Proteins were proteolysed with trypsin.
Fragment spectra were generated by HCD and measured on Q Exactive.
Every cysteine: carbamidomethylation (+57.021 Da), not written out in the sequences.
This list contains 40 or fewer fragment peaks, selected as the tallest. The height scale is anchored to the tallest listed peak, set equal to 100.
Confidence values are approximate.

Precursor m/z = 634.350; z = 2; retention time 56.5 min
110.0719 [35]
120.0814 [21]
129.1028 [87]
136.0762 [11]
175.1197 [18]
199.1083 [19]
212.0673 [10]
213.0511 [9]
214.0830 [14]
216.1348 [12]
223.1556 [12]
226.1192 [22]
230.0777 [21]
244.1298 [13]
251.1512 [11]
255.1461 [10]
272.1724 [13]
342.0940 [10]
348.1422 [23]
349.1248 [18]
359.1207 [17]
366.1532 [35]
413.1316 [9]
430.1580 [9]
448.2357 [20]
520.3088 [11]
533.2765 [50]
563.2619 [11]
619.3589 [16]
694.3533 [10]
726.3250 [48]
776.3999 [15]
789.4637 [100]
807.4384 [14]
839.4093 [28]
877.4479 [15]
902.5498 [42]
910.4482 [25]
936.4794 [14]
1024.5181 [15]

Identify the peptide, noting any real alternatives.
NNHIGISFIPR
Conf.: 0.99

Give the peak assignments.
| m/z | ion |
|---|---|
| 175.12 | y1 |
| 272.17 | y2 |
| 619.36 | y5 |
| 789.46 | y7 |
| 902.55 | y8 |
| 520.31 | y9++ |
| 366.15 | b3 |
| 255.15 | y2-NH3 |
| 212.07 | b2-NH3 |
| 348.14 | b3-H2O |
| 349.12 | b3-NH3 |
| 110.07 | Imm-H |
| 120.08 | Imm-F |

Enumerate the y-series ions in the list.
y1, y2, y5, y7, y8 and y9.